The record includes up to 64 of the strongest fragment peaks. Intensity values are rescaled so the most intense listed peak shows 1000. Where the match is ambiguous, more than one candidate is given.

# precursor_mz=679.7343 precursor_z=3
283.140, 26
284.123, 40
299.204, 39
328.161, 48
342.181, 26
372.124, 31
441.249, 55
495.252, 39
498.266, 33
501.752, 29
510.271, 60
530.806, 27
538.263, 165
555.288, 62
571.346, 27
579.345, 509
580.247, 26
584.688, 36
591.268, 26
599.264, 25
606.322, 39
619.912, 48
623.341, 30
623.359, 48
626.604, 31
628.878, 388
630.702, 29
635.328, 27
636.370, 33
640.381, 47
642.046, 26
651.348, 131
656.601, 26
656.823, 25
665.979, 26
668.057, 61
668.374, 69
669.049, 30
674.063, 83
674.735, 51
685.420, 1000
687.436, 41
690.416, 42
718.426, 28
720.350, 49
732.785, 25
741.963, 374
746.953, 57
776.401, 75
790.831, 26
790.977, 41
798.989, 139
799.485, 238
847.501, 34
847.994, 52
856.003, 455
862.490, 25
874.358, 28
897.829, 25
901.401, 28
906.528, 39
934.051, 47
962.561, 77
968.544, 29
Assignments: 328.161 is int(VNN) | 441.249 is b5 | 538.263 is b6-17 | 555.288 is b6 | 579.345 is y10^2+ | 628.878 is y11^2+ | 640.381 is a7 | 642.046 is y18^3+ | 651.348 is b7-17 | 668.374 is b7 | 674.063 is precursor-17^3+ | 685.420 is y12^2+ | 718.426 is y6 | 741.963 is y13^2+ | 798.989 is y14^2+ | 799.485 is y14^2+ M+1 | 847.501 is y15-17^2+ | 856.003 is y15^2+ | 934.051 is y17^2+ | 962.561 is y18^2+
Rank 1: LGGVNNILVPSVRPISVFR (99%)
Calculated monoisotopic mass: 2036.1895 Da | Share of listed intensity explained: 72% | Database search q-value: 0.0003 | Measured neutral mass: 2036.181 Da | Residues whose order the peaks leave open: G3-V4, P10-R13, P14-R19

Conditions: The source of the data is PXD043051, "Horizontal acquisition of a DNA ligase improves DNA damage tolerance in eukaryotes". Origin (species): Adineta vaga. Sample conditions: material: whole animal soluble protein extract. The proteins had been digested by trypsin. MS instrument: timsTOF Pro.